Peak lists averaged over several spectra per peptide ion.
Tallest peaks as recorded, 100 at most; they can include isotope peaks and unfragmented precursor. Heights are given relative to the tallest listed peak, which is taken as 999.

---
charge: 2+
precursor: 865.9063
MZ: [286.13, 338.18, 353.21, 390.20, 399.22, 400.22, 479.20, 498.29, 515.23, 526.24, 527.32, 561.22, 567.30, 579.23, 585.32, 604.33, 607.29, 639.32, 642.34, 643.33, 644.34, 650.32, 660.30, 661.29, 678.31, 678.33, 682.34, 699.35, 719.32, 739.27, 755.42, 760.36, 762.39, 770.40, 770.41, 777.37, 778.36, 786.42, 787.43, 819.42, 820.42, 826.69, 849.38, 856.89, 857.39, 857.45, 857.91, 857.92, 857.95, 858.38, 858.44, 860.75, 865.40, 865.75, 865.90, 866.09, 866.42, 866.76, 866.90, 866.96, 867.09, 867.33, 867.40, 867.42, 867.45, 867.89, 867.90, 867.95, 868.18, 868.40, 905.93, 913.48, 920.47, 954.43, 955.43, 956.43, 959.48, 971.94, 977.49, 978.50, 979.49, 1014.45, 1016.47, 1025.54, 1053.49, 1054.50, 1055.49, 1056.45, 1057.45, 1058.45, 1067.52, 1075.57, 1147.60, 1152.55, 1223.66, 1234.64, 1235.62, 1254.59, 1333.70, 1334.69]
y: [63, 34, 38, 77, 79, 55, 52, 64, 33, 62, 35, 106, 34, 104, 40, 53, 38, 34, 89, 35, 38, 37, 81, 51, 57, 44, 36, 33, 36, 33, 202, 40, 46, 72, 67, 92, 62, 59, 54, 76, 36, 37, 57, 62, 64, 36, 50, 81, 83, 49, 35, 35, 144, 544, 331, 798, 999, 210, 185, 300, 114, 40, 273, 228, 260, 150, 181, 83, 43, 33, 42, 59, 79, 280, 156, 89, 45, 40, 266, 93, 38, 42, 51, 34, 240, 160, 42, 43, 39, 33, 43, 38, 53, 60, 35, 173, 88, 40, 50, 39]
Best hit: YGEQTVVGEEIGMYR (very strong, 99%)
Modifications: none
Calculated monoisotopic mass: 1729.7981 Da
Matched intensity: 23%
Cleavages seen: 6 of 14
Annotation: 286.13 internal VGE | 338.18 y2 | 526.24 y4 | 561.22 b5-H2O | 579.23 b5 | 639.32 y5 | 650.32 a6 | 660.30 b6-H2O | 661.29 b6-NH3 | 678.31 b6 | 682.34 y12-H2O^2 | 760.36 b7-NH3 | 777.37 b7 | 778.36 b7 isotope | 856.89 p-H2O^2 | 857.39 p-H2O^2 isotope | 865.90 p^2 | 954.43 y8 | 955.43 y8 isotope | 956.43 y8 2nd isotope | 1053.49 y9 | 1054.50 y9 isotope | 1055.49 y9 2nd isotope | 1152.55 y10 | 1235.62 y11-H2O

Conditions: This one is from Zea mays. Fragmentation method: CID.